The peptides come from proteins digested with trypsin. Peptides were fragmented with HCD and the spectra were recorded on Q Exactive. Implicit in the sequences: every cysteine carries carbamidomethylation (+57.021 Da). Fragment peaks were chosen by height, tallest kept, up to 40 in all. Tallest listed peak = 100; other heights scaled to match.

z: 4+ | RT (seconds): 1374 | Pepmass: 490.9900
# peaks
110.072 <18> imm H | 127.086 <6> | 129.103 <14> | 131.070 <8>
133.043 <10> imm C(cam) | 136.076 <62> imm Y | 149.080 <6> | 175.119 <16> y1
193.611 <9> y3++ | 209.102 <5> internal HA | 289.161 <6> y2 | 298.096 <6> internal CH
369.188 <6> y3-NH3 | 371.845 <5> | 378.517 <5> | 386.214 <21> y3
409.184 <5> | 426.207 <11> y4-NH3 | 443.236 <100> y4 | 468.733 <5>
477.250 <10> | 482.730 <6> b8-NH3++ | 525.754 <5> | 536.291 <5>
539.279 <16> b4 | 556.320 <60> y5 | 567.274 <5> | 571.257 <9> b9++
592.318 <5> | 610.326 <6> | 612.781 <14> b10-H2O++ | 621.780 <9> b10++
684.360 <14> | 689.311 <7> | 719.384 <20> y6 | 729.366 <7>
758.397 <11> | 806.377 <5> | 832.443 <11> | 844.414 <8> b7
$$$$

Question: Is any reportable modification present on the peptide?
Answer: No, nothing to report.

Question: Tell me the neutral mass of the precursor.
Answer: M = (m/z − 1.00728) × 4 = 1959.931 Da.

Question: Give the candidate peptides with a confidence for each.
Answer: KICHPHAHCTYLGPNR (prob. 0.99)

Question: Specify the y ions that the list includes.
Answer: y1, y2, y3, y4, y5 and y6.